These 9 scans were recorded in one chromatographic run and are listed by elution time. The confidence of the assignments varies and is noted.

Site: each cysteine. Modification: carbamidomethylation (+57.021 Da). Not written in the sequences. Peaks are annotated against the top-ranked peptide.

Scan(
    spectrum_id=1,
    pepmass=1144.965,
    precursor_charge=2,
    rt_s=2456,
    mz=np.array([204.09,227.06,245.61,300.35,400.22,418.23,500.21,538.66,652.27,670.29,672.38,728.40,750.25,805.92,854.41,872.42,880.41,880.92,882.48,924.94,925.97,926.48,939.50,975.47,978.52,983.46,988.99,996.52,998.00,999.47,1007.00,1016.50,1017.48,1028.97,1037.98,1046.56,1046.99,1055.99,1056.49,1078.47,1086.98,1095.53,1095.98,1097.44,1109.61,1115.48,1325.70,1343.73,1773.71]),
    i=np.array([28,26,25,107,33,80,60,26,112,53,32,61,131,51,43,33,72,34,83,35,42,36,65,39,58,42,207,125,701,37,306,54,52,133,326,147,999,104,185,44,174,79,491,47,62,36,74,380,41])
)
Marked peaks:
418.23	y4
728.40	y7 +PGR
882.48	y9 +PG
939.50	y10 +G
996.52	y11 +G
1109.61	y12 +L
1343.73	y14 +PH
400.22	y4-H2O
978.52	y11-H2O
1325.70	y14-H2O
854.41	y18-H3PO4(2+)
500.21	b7-H3PO4
1773.71	b19-H3PO4
1095.98	parent-H3PO4(2+)
Top candidate: S[+79.9663]GTASGGS[+79.9663]T[+79.9663]PHLGGPGPGRPSSK (prob. 0.45); alternatively SGT[+79.9663]ASGGS[+79.9663]T[+79.9663]PHLGGPGPGRPSSK (prob. 0.15); alternatively SGTAS[+79.9663]GGS[+79.9663]T[+79.9663]PHLGGPGPGRPSSK (prob. 0.15)
The doubt is over which residue is modified.

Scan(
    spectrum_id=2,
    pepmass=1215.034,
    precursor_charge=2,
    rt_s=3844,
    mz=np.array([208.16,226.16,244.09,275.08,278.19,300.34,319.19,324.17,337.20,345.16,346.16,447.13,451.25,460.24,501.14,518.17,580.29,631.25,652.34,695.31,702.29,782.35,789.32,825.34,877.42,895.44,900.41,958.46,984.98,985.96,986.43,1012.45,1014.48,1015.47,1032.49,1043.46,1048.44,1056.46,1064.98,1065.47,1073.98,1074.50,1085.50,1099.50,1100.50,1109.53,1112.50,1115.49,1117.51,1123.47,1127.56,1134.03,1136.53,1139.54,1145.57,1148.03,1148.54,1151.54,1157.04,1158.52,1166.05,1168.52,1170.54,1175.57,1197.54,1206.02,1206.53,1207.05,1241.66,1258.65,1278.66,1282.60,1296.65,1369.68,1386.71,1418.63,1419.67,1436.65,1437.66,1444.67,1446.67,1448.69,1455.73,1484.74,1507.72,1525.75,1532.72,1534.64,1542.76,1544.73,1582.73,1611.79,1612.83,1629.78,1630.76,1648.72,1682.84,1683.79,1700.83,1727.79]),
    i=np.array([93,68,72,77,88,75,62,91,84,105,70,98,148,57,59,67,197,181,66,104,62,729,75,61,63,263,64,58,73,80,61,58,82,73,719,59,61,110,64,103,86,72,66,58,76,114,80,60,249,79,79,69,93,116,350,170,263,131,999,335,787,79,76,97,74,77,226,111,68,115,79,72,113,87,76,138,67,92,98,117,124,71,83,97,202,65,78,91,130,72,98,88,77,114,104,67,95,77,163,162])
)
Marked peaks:
208.16	y2 +GK[+4.0251]
337.20	y3 +E
451.25	y4 +N
580.29	y5 +E
695.31	y6 +D
782.35	y7 +S
895.44	y8 +I
1032.49	y9 +H
1145.57	y10 +I
1258.65	y11 +I
1386.71	y12 +Q
1727.79	y15 +SSS[+79.9663]
345.16	b3 +IAC
631.25	b6 +NGD
702.29	b7 +A
789.32	b8 +S
1534.64	b14
319.19	y3-H2O
877.42	y8-H2O
1014.48	y9-H2O
1015.47	y9-NH3
1127.56	y10-H2O
1369.68	y12-NH3
1455.73	y13-H3PO4
1542.76	y14-H3PO4
1700.83	y16-H3PO4
1073.98	y20-H3PO4(2+)
1436.65	b14-H3PO4
1166.05	parent-H3PO4(2+)
1206.02	parent-H2O(2+)
1206.53	parent-NH3(2+)
244.09	internal EN
275.08	internal CN
1437.66	b14-H3PO4 iso1
Top candidate: IACNGDASSS[+79.9663]QIIHISDENEGK[+4.0251] (prob. 0.85); alternatively IACNGDASS[+79.9663]SQIIHISDENEGK[+4.0251] (prob. 0.15)
The doubt is over which residue is modified.
Modified residues: phosphorylation on S10 and a SILAC label on K22

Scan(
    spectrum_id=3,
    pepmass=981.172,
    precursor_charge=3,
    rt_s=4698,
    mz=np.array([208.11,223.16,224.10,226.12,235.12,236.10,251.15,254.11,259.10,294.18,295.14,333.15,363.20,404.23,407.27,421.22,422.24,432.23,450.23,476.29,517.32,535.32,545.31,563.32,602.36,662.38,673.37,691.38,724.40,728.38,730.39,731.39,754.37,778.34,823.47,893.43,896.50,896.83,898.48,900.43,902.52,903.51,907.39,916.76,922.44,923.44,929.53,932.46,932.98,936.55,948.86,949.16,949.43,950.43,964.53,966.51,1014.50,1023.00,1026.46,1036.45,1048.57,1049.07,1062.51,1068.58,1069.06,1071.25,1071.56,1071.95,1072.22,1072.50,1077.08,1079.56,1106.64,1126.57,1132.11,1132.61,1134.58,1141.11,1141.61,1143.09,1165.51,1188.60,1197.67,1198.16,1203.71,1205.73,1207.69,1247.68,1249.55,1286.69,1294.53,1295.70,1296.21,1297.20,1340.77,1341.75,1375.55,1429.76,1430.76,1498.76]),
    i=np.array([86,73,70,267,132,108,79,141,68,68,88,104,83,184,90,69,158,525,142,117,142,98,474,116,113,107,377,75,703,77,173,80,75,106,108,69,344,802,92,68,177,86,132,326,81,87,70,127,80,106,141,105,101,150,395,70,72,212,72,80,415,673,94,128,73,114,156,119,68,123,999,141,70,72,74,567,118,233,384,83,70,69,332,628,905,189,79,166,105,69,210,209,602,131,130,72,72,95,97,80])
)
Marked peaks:
724.40	y6
823.47	y7 +V
936.55	y8 +L
1106.64	y10 +GL
1203.71	y11 +P
602.36	y11(2+)
1340.77	y12 +H
964.53	y18(2+)
1048.57	y20(2+) +PA
1077.08	y21(2+) +G
1141.11	y22(2+) +Q
1197.67	y23(2+) +L
1295.70	y25(2+) +PV
896.50	y26(3+) +P
545.31	y10-NH3(2+)
662.38	y12-NH3(2+)
1068.58	y21-NH3(2+)
1132.11	y22-H2O(2+)
1132.61	y22-NH3(2+)
1286.69	y25-H2O(2+)
254.11	b3-H3PO4
450.23	b5-H3PO4
563.32	b6-H3PO4
691.38	b7-H3PO4
1141.61	b13-H3PO4
226.12	internal GPA
294.18	internal PPV
407.27	internal PPVL
535.32	internal PPVLQ
1049.07	y20(2+) iso1
Top candidate: SS[+79.9663]PPVLQGPAPAGFSQHPGLLVPHTHAR[+6.0201] (prob. 0.50); alternatively S[+79.9663]SPPVLQGPAPAGFSQHPGLLVPHTHAR[+6.0201] (prob. 0.40)
The doubt is over which residue is modified.

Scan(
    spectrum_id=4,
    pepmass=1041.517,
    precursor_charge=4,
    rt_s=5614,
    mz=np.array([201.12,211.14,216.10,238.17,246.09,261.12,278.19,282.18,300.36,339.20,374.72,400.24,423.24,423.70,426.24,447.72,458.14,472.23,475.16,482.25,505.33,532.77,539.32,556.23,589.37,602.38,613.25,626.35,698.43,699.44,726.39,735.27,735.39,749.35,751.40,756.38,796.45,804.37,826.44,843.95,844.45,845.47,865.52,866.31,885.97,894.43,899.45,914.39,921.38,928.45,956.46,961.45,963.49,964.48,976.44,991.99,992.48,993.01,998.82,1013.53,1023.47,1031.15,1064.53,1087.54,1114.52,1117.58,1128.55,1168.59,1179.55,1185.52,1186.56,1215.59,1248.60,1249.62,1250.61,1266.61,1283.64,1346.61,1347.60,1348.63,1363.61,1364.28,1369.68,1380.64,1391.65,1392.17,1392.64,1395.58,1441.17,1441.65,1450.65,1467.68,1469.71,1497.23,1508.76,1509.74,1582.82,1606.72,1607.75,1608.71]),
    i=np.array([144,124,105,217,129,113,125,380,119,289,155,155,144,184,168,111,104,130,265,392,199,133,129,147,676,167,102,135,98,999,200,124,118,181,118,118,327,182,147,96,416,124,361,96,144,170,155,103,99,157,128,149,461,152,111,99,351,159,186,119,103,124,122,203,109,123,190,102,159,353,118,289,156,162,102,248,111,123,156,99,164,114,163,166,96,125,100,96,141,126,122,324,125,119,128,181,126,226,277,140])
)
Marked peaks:
238.17	y2 +SK[+4.0251]
505.33	y5 +PGL
602.38	y6 +P
699.44	y7 +P
963.49	y9 +PS[+79.9663]
482.25	y9(2+)
1064.53	y10 +T
532.77	y10(2+)
1380.64	y13 +NSD
1467.68	y14 +S
201.12	b2 +VT
539.32	b5 +PLQ
626.35	b6 +S
735.39	b14(2+)
865.52	y9-H3PO4
1363.61	y13-NH3
1369.68	y14-H3PO4
1450.65	y14-NH3
726.39	b14-H2O(2+)
826.44	b16-H2O(2+)
1283.64	b25-NH3(2+)
339.20	internal PLQ
426.24	internal PLQS
Top candidate: VTPLQSPIDK[+4.0251]PSDSLSIGNGDNSQQISNSDTPS[+79.9663]PPPGLSK[+4.0251] (prob. 0.90)
Modified residues: a SILAC label on K10, phosphorylation on S33 and a SILAC label on K40 | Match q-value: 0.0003

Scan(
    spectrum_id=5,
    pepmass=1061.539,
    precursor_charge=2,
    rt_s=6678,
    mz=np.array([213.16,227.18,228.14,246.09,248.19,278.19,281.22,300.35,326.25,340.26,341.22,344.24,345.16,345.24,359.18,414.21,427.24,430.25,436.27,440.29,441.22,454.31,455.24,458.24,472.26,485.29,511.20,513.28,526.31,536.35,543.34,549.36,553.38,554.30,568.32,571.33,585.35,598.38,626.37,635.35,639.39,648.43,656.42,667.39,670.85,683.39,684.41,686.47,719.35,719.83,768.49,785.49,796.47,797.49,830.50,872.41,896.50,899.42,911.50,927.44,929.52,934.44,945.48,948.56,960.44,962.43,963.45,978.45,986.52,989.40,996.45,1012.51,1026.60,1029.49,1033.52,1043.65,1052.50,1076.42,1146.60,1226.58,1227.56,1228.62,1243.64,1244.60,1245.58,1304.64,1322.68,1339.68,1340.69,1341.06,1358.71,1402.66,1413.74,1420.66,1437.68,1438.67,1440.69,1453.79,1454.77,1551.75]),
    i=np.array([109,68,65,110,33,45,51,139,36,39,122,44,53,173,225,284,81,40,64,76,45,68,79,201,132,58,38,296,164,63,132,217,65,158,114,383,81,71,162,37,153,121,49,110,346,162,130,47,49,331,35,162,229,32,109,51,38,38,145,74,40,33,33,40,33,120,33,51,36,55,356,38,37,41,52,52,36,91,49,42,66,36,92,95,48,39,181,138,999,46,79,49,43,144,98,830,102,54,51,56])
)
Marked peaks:
248.19	y2 +PK[+4.0251]
345.24	y3 +P
830.50	y8
1438.67	y13
719.83	y13(2+)
1551.75	y14 +L
213.16	b2 +LV
458.24	b4 +MN
571.33	b5 +L
684.41	b6 +L
1243.64	y12-H3PO4
1340.69	y13-H3PO4
1420.66	y13-H2O
670.85	y13-H3PO4(2+)
1453.79	y14-H3PO4
441.22	b4-NH3
554.30	b5-NH3
667.39	b6-NH3
430.25	a4
543.34	a5
341.22	internal NLL
345.16	internal VMN
359.18	internal MNL
472.26	internal MNLL
Top candidate: LVMNLLPPCSS[+79.9663]PSTISPPK[+4.0251] (prob. 0.60); alternatively LVMNLLPPCS[+79.9663]SPSTISPPK[+4.0251] (prob. 0.15); alternatively LVMNLLPPCSSPSTIS[+79.9663]PPK[+4.0251] (prob. 0.10)
The doubt is over which residue is modified.

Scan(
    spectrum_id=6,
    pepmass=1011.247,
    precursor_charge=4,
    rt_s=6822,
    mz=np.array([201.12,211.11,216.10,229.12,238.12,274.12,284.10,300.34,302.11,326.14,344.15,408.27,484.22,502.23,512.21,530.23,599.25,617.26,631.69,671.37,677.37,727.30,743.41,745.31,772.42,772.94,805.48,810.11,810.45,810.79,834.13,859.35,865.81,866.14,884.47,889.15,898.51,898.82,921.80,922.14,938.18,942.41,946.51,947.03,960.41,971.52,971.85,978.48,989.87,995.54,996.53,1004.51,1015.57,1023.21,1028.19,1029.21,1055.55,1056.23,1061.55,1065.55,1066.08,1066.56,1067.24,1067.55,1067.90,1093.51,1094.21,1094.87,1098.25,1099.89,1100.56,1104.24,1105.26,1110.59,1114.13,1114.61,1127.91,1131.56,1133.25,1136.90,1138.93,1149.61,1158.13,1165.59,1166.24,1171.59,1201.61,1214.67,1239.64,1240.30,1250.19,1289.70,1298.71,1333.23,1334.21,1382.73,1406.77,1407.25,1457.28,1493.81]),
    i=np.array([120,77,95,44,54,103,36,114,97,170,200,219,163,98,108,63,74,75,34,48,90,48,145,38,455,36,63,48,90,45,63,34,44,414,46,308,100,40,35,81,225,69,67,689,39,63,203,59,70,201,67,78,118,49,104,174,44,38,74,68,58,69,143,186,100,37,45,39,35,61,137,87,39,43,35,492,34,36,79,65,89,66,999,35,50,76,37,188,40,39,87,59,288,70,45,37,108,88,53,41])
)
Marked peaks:
408.27	y3 +LNR[+6.0201]
1065.55	y9
805.48	y14(2+)
898.51	y16(2+) +GE
947.03	y17(2+) +P
631.69	y17(3+)
1015.57	y18(2+) +H
677.37	y18(3+)
1066.08	y19(2+) +T
1114.61	y20(2+) +P
743.41	y20(3+)
1158.13	y21(2+) +S
772.42	y21(3+)
1214.67	y22(2+) +I
810.11	y22(3+)
1250.19	y23(2+) +A
1298.71	y24(2+) +P
866.14	y24(3+)
921.80	y25(3+) +S[+79.9663]
1004.51	y27(3+) +TF
1028.19	y28(3+) +A
1099.89	y30(3+) +NT
1171.59	y32(3+) +SQ
229.12	b2 +EV
344.15	b3 +D
530.23	b4 +W
617.26	b5 +S
745.31	b6 +Q
859.35	b7 +N
960.41	b8 +T
1149.61	y21-NH3(2+)
1289.70	y24-H2O(2+)
1333.23	y25-H3PO4(2+)
1406.77	y26-H3PO4(2+)
1457.28	y27-H3PO4(2+)
211.11	b2-H2O
326.14	b3-H2O
512.21	b4-H2O
599.25	b5-H2O
727.30	b6-H2O
942.41	b8-H2O
201.12	a2
502.23	a4
216.10	internal SQ
274.12	internal WS
302.11	internal DW
810.45	y22(3+) iso1
922.14	y25(3+) iso1
1066.56	y9 iso1
Top candidate: EVDWSQNTATFS[+79.9663]PAISPTHPGEGLVLR[+6.0201]PLCTADLNR[+6.0201] (prob. 0.95)
Modified residues: phosphorylation on S12, a heavy SILAC label on R27 and a heavy SILAC label on R36

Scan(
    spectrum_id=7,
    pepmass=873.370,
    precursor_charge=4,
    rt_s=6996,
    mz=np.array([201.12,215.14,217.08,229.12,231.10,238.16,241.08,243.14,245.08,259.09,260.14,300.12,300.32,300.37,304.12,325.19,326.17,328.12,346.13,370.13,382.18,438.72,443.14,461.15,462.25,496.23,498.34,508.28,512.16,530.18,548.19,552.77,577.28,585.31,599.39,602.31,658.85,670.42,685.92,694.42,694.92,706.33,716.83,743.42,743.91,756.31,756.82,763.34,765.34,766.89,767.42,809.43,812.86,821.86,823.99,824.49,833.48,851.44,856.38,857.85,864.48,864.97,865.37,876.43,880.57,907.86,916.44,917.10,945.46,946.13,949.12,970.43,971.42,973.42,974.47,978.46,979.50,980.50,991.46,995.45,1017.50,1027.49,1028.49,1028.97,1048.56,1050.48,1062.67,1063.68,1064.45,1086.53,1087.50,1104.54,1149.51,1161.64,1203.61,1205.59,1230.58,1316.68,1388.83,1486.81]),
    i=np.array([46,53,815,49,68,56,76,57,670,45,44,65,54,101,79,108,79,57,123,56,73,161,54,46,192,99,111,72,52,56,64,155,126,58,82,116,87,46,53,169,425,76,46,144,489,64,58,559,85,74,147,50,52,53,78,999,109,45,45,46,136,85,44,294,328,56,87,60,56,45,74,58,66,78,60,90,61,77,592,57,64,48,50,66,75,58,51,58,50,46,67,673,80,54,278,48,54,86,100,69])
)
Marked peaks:
238.16	y2 +GR[+6.0201]
325.19	y3 +S
462.25	y4 +H
577.28	y5 +D
706.33	y6 +E
763.34	y7 +G
382.18	y7(2+)
876.43	y8 +L
438.72	y8(2+)
991.46	y9 +D
496.23	y9(2+)
1104.54	y10 +I
552.77	y10(2+)
1203.61	y11 +V
602.31	y11(2+)
658.85	y12(2+) +L
766.89	y14(2+) +SE
245.08	b2 +DE
346.13	b3 +T
461.15	b4 +D
548.19	b5 +S
1086.53	y10-H2O
1064.45	y19-H3PO4(2+)
1149.51	y21-H3PO4(2+)
328.12	b3-H2O
443.14	b4-H2O
530.18	b5-H2O
217.08	a2
201.12	internal TV
215.14	internal EL-CO
229.12	internal LD
231.10	internal ET
243.14	internal EL
300.12	internal DSP
304.12	internal TDS
Top candidate: DETDSPTVHLGLDS[+79.9663]DS[+79.9663]ESELVIDLGEDHSGR[+6.0201] (prob. 0.60); alternatively DETDSPT[+79.9663]VHLGLDS[+79.9663]DSESELVIDLGEDHSGR[+6.0201] (prob. 0.10); alternatively DETDSPT[+79.9663]VHLGLDSDS[+79.9663]ESELVIDLGEDHSGR[+6.0201] (prob. 0.05); alternatively DETDS[+79.9663]PTVHLGLDS[+79.9663]DSESELVIDLGEDHSGR[+6.0201] (prob. 0.05)
The doubt is over which residue is modified.

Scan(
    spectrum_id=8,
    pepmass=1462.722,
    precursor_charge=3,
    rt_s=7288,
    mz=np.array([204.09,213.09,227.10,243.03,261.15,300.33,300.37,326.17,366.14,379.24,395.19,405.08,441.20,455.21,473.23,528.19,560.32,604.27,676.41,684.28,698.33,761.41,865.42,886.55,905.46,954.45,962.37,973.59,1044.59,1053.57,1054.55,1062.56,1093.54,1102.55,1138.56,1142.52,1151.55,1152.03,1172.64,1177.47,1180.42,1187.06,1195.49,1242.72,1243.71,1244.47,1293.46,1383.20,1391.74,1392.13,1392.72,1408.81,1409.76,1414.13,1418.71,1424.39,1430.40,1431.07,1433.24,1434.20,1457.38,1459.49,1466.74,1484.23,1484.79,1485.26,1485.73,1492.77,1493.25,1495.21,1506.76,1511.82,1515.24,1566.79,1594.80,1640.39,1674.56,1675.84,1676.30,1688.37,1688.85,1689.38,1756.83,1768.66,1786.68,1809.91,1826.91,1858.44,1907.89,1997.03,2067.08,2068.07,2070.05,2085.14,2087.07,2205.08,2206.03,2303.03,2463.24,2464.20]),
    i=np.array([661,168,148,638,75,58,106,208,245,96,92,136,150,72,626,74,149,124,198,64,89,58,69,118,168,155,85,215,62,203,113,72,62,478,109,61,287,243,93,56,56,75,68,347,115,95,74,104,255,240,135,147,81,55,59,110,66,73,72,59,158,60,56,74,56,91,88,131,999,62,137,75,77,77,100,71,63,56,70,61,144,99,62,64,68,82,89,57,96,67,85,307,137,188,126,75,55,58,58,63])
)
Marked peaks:
379.24	y3 +PTR[+6.0201]
676.41	y6 +PLS
886.55	y8 +PL
973.59	y9 +S
1242.72	y12 +PTA
1506.76	y14 +PS[+79.9663]
1907.89	y17 +PHS[+79.9663]
954.45	y17(2+)
1151.55	y21(2+)
1187.06	y22(2+) +A
1688.85	y31(2+)
1858.44	y34(2+) +ELP
1391.74	y13-H2O
1392.72	y13-NH3
1408.81	y14-H3PO4
1809.91	y17-H3PO4
905.46	y17-H3PO4(2+)
1102.55	y21-H3PO4(2+)
1142.52	y21-H2O(2+)
1688.37	y32-H3PO4(2+)
326.17	b3-NH3
1826.91	b16-NH3
1997.03	b18-NH3
2067.08	b19-H2O
2068.07	b19-NH3
395.19	internal PPAE
Top candidate: QLTACPELPHNVQEILGLAPPAEPHS[+79.9663]PS[+79.9663]PTASPLPLSPTR[+6.0201] (prob. 0.90)
Modified residues: phosphorylation on S26, phosphorylation on S28 and a heavy SILAC label on R40 | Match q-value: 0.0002

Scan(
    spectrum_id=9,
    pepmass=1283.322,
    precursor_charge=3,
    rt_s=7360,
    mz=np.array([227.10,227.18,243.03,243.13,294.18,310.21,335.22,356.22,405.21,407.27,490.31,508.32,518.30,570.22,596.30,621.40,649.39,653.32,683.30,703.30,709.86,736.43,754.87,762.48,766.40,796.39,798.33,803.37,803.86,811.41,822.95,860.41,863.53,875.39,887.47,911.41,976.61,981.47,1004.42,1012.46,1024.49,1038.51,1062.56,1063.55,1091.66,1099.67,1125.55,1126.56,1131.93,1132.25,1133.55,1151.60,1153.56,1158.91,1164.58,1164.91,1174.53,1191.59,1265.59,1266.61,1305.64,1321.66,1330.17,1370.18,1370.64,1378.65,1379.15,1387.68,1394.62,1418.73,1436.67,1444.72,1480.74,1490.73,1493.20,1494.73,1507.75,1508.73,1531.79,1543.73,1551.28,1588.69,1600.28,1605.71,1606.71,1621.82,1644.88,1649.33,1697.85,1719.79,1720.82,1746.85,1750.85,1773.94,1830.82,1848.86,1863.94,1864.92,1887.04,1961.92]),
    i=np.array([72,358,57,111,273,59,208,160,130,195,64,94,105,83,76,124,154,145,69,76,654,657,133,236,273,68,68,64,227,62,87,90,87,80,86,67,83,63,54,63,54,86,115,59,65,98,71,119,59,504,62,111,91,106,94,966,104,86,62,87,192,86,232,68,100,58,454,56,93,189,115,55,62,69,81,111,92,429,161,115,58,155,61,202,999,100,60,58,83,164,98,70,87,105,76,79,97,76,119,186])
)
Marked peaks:
335.22	y3 +PSK[+4.0251]
703.30	y6 +SNS[+79.9663]
875.39	y8 +AT
1004.42	y9 +E
1265.59	y11 +K[+4.0251]E
1394.62	y12 +E
1606.71	y14 +PD
803.86	y14(2+)
1719.79	y15 +I
860.41	y15(2+)
1848.86	y16 +E
1961.92	y17 +L
981.47	y17(2+)
1379.15	y24(2+)
1436.67	y25(2+) +D
1493.20	y26(2+) +L
1543.73	y27(2+) +T
1600.28	y28(2+) +L
1746.85	y31(2+) +PPV
1164.91	y31(3+)
227.18	b2 +LL
356.22	b3 +E
649.39	b6 +PPV
762.48	b7 +L
863.53	b8 +T
976.61	b9 +L
1773.94	b16
1887.04	b17 +I
518.30	y5-H3PO4
1508.73	y14-H3PO4
1588.69	y14-H2O
754.87	y14-H3PO4(2+)
1621.82	y15-H3PO4
811.41	y15-H3PO4(2+)
1750.85	y16-H3PO4
1830.82	y16-H2O
1863.94	y17-H3PO4
1330.17	y24-H3PO4(2+)
1370.64	y24-NH3(2+)
1387.68	y25-H3PO4(2+)
1494.73	y27-H3PO4(2+)
1551.28	y28-H3PO4(2+)
1649.33	y30-H3PO4(2+)
1697.85	y31-H3PO4(2+)
621.40	a6
227.10	internal EP
243.13	internal LE
294.18	internal PPV
310.21	internal PVL
407.27	internal PPVL
508.32	internal PPVLT
570.22	internal PNDEN
683.30	internal PNDENL
Top candidate: LLEPPVLTLDPNDENLILEIPDEK[+4.0251]EEATSNS[+79.9663]PSK[+4.0251] (prob. 0.90); alternatively LLEPPVLTLDPNDENLILEIPDEK[+4.0251]EEATS[+79.9663]NSPSK[+4.0251] (prob. 0.10)
The doubt is over which residue is modified.
Modified residues: a SILAC label on K24, phosphorylation on S31 and a SILAC label on K34 | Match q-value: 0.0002

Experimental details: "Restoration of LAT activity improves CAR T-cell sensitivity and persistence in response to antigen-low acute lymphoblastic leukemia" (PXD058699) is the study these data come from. Sample organism: Homo sapiens. SDS/TCEP lysis, SP3 digestion with Lys-C/trypsin, TiO2 then Fe-NTA phosphopeptide enrichment, high-pH C18 fractionation into 12 concatenated fractions; SILAC (light/medium/heavy) analysed on Q Exactive HF-X. Sample conditions: strain: Jurkat (CD22BBz CAR clone) co-incubated with NALM6; material: cells; time: 15 min co-incubation; extract: phosphopeptides (TiO2 and Fe-NTA enrichment); fraction: high pH fraction 11. Protease: trypsin. The fragmentation method was HCD, and the measurements were made on Q Exactive HF-X.